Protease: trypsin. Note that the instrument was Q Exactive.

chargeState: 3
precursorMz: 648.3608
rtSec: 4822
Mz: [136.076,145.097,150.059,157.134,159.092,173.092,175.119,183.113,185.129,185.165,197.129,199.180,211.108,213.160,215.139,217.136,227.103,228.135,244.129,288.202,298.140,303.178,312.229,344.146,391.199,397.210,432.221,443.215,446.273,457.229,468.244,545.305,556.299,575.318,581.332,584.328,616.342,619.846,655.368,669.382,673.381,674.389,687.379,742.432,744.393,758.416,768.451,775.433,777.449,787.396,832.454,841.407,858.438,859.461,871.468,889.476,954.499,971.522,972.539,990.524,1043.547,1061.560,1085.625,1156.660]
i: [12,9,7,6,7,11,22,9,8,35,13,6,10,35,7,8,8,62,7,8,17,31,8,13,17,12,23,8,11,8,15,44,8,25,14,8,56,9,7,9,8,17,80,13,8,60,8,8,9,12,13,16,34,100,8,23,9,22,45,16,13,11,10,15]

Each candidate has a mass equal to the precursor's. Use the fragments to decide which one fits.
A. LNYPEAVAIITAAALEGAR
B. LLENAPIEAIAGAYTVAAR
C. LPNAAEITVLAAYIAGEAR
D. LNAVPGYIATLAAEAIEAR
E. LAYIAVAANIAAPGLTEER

Choose A, LNYPEAVAIITAAALEGAR.

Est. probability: 99%
Annotated peaks: imm Y = 136.076, int(TA-CO) = 145.097, int(AI-CO) = 157.134, int(TA) = 173.092, y1 = 175.119, int(AI) = 185.129, int(IT-H2O) = 197.129, b2-NH3 = 211.108, int(IT) = 215.139, int(PE) = 227.103, b2 = 228.135, int(TAA) = 244.129, int(PEA) = 298.140, y3 = 303.178, b3 = 391.199, int(PEAV) = 397.210, y4 = 432.221, int(PEAVA) = 468.244, y5 = 545.305, int(PEAVAI) = 581.332, y6 = 616.342, y7 = 687.379, y8 = 758.416, b7 = 787.396, b8-NH3 = 841.407, b8 = 858.438, y9 = 859.461, b9-NH3 = 954.499, b9 = 971.522, y11 = 1085.625, y12 = 1156.660